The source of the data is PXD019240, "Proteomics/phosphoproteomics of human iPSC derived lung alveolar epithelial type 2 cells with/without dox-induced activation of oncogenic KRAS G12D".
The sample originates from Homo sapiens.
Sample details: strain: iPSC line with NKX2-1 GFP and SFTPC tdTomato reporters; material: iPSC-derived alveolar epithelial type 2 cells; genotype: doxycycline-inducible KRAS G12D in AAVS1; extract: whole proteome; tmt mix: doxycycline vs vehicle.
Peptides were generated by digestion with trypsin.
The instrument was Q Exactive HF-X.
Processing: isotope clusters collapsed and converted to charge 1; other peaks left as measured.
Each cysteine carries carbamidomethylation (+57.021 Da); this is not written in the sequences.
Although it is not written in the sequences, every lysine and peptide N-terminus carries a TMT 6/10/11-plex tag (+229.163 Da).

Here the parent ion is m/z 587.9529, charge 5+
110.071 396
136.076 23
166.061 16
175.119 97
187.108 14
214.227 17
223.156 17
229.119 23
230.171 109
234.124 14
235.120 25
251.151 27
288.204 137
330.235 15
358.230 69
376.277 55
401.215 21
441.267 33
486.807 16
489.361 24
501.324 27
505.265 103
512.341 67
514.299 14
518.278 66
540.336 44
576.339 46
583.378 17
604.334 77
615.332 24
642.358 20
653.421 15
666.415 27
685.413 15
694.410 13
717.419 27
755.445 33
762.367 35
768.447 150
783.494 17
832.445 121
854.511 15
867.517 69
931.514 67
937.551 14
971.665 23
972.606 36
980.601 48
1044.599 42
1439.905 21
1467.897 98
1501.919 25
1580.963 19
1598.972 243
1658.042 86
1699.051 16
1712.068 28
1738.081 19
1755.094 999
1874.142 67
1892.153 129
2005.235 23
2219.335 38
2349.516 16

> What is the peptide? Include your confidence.
  QM(+15.99)VIDVLHPGKATVPKTEIR, secure, 99%

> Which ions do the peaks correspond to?
  110.07 imm. H
  175.12 y(1)
  223.16 int(LH-CO)
  229.12 int(ID)
  230.17 intact tag
  235.12 int(HP)
  251.15 int(LH)
  288.20 y(2)
  330.24 a(1)
  358.23 b(1)
  441.27 b(2)-CH4SO
  486.81 y(6)^2+
  505.27 b(2)
  512.34 int(PGK)
  540.34 b(3)-CH4SO
  576.34 a(3)
  583.38 int(PGKA)
  604.33 b(3)
  653.42 b(4)-CH4SO
  685.41 int(PKTE)
  717.42 b(4)
  768.45 b(5)-CH4SO
  783.49 int(PGKATV)
  832.45 b(5)
  867.52 b(6)-CH4SO
  931.51 b(6)
  972.61 y(6)
  980.60 b(7)-CH4SO
  1044.60 b(7)
  1658.04 y(11)
  1738.08 y(12)-NH3
  1755.09 y(12)
  1874.14 y(13)-H2O
  1892.15 y(13)
  2005.24 y(14)
  2219.34 y(16)

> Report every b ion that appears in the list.
b1, b2, b3, b4, b5, b6 and b7.

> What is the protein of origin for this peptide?
Small ribosomal subunit protein eS24 (RPS24, P62847), residues 22 to 41.

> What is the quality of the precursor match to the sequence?
A theoretical m/z of 587.9532 puts the error at -0.5 ppm.

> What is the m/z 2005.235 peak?
The ion at m/z 2005.235 is y(14), corresponding to the last 14 residues (LHPGKATVPKTEIR), charge 1+.